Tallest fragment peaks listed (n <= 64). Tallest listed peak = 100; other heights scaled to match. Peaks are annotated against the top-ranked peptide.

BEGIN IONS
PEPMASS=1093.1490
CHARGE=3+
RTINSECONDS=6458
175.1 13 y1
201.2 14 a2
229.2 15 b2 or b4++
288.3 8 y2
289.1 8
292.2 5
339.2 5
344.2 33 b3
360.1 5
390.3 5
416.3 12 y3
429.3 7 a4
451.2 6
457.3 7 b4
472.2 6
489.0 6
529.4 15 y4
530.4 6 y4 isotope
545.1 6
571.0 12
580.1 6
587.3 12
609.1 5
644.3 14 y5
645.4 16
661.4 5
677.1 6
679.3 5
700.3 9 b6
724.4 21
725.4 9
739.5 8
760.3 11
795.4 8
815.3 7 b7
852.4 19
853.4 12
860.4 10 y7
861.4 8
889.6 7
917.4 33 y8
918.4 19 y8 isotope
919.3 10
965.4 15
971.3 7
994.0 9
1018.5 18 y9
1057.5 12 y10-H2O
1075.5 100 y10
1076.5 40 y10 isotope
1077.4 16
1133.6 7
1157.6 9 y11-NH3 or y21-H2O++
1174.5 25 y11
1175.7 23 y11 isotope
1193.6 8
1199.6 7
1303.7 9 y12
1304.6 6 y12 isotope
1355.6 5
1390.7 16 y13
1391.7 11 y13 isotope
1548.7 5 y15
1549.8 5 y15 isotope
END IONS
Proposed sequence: DLDINEDMGFYQC(+57.02)QGTSEVGTGTDDIQLR (confidence 99%)
Mods: carbamidomethylation on C13
Chemical formula: C135H209N37O54S2
Precursor error: +2.0 ppm
Bond coverage: 17 of 28
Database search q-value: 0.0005
Order not fixed by the main ion series: D1-D3, N5-E6, M8-Q14, G15-T16, T23-D24

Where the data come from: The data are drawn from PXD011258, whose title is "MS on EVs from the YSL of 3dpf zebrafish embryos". This sample is of Danio rerio origin. Recorded for this sample: material: extracellular vesicles. Digestion enzyme: trypsin. The instrument was LTQ Orbitrap, and the fragmentation method was HCD. Fragment m/z values are accurate only to about 0.5.